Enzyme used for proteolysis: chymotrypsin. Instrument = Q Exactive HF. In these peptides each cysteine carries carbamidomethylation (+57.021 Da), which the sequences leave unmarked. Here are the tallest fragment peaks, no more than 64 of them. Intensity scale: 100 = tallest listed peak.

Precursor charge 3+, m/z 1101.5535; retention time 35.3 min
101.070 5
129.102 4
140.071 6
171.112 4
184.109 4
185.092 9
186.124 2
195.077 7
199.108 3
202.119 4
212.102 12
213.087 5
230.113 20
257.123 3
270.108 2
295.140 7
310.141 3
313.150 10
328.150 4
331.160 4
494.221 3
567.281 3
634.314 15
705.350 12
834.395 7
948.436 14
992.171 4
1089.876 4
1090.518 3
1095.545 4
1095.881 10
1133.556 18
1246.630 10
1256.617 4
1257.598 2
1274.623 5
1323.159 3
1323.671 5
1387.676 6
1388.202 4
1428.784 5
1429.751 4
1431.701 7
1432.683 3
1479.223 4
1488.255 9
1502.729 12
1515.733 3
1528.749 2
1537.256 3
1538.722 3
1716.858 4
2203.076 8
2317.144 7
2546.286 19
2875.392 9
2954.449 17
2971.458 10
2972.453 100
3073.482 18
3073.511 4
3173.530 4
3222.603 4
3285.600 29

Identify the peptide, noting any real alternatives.
QTTPTEVTQITRDDTIAGQLGKNEAPSSRTS
Confidence: 99%

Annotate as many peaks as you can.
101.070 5 a1
129.102 4 none
140.071 6 none
171.112 4 int LG
184.109 4 none
185.092 9 int PS
186.124 2 int GK
195.077 7 none
199.108 3 int TP
202.119 4 a2
212.102 12 b2-H2O
213.087 5 b2-NH3
230.113 20 b2
257.123 3 int AGQ
270.108 2 none
295.140 7 none
310.141 3 none
313.150 10 b3-H2O
328.150 4 int PTE
331.160 4 b3
494.221 3 none
567.281 3 y11++
634.314 15 y6
705.350 12 y7
834.395 7 y8
948.436 14 y9
992.171 4 none
1089.876 4 none
1090.518 3 none
1095.545 4 precursor-H2O+++
1095.881 10 precursor-NH3+++
1133.556 18 y11
1246.630 10 y12
1256.617 4 none
1257.598 2 none
1274.623 5 none
1323.159 3 y25++
1323.671 5 y25++ isotope
1387.676 6 y26++
1388.202 4 none
1428.784 5 none
1429.751 4 none
1431.701 7 y14
1432.683 3 none
1479.223 4 none
1488.255 9 none
1502.729 12 y15
1515.733 3 none
1528.749 2 y29-NH3++
1537.256 3 y29++
1538.722 3 none
1716.858 4 y17
2203.076 8 none
2317.144 7 y22
2546.286 19 y24
2875.392 9 y27
2954.449 17 y28-H2O
2971.458 10 none
2972.453 100 y28
3073.482 18 none
3073.511 4 y29
3173.530 4 none
3222.603 4 none
3285.600 29 none

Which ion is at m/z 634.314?
m/z 634.314 represents y6, namely the last 6 residues (PSSRTS), charge 1+.